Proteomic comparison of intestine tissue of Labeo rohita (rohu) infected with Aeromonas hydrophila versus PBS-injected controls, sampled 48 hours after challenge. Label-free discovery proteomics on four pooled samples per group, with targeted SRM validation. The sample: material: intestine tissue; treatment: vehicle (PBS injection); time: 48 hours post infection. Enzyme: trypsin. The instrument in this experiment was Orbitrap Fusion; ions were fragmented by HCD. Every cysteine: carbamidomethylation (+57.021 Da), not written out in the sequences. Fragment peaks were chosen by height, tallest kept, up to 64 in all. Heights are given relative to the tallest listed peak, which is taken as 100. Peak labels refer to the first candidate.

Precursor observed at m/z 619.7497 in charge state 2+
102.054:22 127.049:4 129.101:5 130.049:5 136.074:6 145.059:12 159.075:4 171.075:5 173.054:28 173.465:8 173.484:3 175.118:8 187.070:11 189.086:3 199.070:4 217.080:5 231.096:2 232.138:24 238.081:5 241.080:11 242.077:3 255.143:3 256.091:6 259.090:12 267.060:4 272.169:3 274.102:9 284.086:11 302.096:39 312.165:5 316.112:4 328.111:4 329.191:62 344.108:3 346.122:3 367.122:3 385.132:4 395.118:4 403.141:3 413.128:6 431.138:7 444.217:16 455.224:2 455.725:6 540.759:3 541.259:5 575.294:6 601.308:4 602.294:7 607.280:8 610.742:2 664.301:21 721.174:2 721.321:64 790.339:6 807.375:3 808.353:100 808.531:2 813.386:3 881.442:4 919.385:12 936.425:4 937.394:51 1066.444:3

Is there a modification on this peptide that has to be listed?
No, none to report.

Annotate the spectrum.
imm E = 102.054, imm Y = 136.074, a2 = 145.059, int. GE-CO = 159.075, b2 = 173.054, y1 = 175.118, int. GE = 187.070, int. ES-CO = 189.086, int. ES-H2O = 199.070, int. ES = 217.080, int. EE-CO = 231.096, int. EE-H2O = 241.080, y2-NH3 = 255.143, int. EE = 259.090, y2 = 272.169, a3 = 274.102, b3-H2O = 284.086, b3 = 302.096, y3-NH3 = 312.165, int. GEE = 316.112, int. EES-H2O = 328.111, y3 = 329.191, int. EES = 346.122, a4 = 403.141, b4-H2O = 413.128, b4 = 431.138, y4 = 444.217, y5 = 607.280, p-H2O^2 = 610.742, y6 = 664.301, y7 = 721.321, y8-H2O = 790.339, y8 = 808.353, y9-H2O = 919.385, y9 = 937.394, y10 = 1066.444

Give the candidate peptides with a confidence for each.
DGEESGGYDGPR - 99%

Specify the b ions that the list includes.
b2, b3 and b4.

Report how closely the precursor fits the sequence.
Theoretical m/z = 619.7496, thus error = +0.1 ppm.

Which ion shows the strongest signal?
m/z 808.353 is identified as y8, representing the last 8 residues (SGGYDGPR), charge 1+.

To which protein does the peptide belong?
Protein disulfide-isomerase (H4Q32_018388, A0ABQ8LC66), residues 163 to 174; it is shared, with other genes numbering 1.